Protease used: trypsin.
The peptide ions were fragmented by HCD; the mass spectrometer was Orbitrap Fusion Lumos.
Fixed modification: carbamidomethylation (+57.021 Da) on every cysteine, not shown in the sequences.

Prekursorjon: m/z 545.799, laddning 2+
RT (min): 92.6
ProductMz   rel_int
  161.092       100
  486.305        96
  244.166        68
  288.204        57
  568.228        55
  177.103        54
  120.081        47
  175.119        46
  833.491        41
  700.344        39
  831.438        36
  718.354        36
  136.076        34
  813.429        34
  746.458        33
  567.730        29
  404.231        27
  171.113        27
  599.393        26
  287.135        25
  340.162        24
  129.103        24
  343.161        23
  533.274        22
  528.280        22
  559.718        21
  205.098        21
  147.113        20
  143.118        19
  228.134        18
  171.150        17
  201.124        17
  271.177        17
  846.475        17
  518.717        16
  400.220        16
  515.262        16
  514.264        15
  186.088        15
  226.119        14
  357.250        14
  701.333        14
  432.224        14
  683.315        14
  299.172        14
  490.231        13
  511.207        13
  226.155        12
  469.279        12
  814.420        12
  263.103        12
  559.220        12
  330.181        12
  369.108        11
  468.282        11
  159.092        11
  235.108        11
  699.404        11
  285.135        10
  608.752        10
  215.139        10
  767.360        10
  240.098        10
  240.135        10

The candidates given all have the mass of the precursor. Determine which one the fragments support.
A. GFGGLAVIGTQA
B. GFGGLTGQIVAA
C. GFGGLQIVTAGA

Choice B (GFGGLTGQIVAA).

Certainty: 0.99
Ions assigned: 161.092 (y_2) | 205.098 (b_2) | 432.224 (b_5) | 533.274 (b_6) | 718.354 (b_8) | 831.438 (b_9) | 515.262 (b_6-H2O) | 700.344 (b_8-H2O) | 701.333 (b_8-NH3) | 813.429 (b_9-H2O) | 177.103 (a_2) | 404.231 (a_5) | 228.134 (internal GGL) | 287.135 (internal TGQ) | 299.172 (internal GQI) | 400.220 (internal LTGQ) | 120.081 (imm. F)